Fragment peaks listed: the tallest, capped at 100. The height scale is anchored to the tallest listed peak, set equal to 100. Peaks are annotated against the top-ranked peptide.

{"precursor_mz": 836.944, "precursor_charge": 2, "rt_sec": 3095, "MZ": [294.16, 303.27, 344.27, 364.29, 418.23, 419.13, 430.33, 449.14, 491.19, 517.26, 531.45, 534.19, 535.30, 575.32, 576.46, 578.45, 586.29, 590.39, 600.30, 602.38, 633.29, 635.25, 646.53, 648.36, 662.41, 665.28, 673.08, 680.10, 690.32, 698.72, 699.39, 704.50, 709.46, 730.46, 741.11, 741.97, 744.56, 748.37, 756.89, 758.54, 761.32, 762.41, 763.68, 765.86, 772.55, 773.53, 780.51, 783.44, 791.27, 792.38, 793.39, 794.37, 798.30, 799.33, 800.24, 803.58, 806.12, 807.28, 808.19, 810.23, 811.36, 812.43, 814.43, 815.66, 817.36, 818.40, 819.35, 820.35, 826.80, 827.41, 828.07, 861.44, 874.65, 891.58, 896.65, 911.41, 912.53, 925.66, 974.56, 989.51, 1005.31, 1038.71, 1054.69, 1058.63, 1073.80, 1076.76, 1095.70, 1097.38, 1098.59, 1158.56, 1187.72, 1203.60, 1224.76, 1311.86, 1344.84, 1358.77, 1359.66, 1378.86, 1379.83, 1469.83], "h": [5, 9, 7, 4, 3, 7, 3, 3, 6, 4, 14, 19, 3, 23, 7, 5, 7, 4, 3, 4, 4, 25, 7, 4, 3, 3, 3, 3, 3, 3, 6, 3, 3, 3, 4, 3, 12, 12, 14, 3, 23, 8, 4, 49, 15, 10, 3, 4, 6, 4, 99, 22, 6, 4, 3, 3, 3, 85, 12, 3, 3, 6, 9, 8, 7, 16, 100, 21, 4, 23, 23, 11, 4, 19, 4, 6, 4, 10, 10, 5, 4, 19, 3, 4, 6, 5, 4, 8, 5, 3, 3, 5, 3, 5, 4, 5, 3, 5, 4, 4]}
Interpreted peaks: 765.86 [y16^2+], 635.25 [y7], 828.07 [prec-H2O^2+], 1038.71 [b11], 756.89 [y16-H2O^2+], 748.37 [y8], 861.44 [y9], 974.56 [y10], 344.27 [y4-H2O], 699.39 [b8], 812.43 [b9], 1095.70 [b12], 1469.83 [b16], 449.14 [y5], 1224.76 [b13], 730.46 [y8-H2O], 600.30 [b7]
Interpretation: AAPSDSAVLLLGESGTGK
Conf.: almost certain, 99%
Modifications: none
Formula: C71H121N19O27
Calculated monoisotopic mass: 1671.8679 Da
Share of listed intensity explained: 20%
Cleavages seen: 9 of 17
Precursor neutral mass: 1671.873 Da
Residues the ladder does not order: P3-A7, S14-T16, G17-K18

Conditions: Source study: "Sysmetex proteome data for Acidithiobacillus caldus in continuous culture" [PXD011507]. Taxon: Acidithiobacillus caldus. The sample: strain: DSM 8584; genome: GCF_000175575.2; setting: axenic continuous culture, 38 °C; medium: Mackintosh basal salt medium with 5 mM potassium tetrathionate, pH 2.0. Protease: trypsin. Recorded with CID fragmentation (instrument: LTQ Orbitrap Elite). MS2 resolution: low (0.5 m/z tolerance).